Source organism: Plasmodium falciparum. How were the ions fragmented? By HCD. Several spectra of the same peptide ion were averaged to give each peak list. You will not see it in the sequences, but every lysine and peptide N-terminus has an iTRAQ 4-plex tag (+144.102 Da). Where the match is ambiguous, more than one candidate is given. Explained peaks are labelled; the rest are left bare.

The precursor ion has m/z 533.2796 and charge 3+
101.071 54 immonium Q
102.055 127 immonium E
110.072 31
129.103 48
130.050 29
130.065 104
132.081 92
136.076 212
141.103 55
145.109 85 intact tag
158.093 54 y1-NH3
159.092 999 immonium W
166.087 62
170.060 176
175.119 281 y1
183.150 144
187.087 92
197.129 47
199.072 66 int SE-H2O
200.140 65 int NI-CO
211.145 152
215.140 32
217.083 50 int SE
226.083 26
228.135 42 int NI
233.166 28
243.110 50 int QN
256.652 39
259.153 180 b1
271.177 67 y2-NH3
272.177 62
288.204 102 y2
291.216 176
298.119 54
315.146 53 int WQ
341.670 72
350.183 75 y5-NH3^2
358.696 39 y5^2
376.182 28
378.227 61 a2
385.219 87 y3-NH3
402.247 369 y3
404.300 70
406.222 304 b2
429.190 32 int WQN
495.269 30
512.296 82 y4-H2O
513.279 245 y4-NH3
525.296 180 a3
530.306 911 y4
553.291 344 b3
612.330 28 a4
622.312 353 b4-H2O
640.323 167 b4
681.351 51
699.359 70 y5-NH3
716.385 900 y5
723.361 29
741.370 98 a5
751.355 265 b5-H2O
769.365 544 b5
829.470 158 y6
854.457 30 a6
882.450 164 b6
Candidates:
1. NFFSELWQNIR (confidence 0.99)
Theoretical neutral mass: 1596.8171 Da
Intensity explained: 80%
Bond coverage: 10 of 10
Source protein: High molecular weight rhoptry protein 2 (RhopH2, C0H571)
Position in protein: 1062-1072
Order not shown by the fragments: none